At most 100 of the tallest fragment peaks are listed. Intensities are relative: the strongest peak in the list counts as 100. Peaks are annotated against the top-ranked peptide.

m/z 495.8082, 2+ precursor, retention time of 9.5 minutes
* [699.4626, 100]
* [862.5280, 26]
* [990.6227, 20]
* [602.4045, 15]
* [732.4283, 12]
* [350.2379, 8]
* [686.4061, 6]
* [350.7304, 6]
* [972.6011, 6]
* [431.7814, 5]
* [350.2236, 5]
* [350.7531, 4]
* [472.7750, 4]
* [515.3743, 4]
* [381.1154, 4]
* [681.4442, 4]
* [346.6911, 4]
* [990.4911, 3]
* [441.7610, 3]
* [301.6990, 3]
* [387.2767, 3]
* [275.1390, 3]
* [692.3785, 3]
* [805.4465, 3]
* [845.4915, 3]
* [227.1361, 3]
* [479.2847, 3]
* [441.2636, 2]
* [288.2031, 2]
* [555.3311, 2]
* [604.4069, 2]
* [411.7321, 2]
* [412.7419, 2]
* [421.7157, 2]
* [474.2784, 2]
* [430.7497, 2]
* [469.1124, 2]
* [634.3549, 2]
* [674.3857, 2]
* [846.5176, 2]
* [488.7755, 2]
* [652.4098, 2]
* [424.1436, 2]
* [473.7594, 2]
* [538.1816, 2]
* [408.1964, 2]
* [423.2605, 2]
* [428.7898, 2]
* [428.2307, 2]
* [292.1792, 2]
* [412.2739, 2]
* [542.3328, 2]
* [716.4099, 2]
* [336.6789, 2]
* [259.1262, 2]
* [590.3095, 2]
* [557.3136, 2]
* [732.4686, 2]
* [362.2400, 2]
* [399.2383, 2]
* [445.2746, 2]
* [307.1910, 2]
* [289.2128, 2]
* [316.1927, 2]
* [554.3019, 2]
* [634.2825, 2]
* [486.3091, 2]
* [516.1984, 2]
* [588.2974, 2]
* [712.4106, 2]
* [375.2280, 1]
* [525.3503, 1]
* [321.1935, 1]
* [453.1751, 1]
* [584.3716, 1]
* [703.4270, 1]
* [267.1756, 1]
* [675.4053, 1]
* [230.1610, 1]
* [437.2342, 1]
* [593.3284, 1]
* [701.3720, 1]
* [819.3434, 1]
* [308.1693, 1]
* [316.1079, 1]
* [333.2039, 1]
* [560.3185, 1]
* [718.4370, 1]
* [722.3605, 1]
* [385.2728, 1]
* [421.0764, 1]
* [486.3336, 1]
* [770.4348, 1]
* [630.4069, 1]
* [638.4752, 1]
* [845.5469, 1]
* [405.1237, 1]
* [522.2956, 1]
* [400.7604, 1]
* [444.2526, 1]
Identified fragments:
288.2031	y2
387.2767	y3
515.3743	y4
602.4045	y5
699.4626	y6
350.2379	y6 2+
862.5280	y7
703.4270	b6
681.4442	y6-H2O
845.4915	y7-NH3
423.2605	y7-NH3 2+
275.1390	b2-NH3
686.4061	b6-NH3
990.6227	precursor
525.3503	int(PSKVI)
Hits:
1. KYPSKVIR [99%]
Explained intensity: 52%
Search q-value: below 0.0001
Observed mass: 989.602 Da

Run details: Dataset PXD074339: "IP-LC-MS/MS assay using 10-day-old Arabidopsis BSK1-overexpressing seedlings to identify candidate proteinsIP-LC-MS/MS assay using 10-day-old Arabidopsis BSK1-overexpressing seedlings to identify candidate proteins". The sample was obtained from Arabidopsis thaliana. The protein sample was treated with trypsin for digestion. Instrument: timsTOF Pro; fragmentation: CID.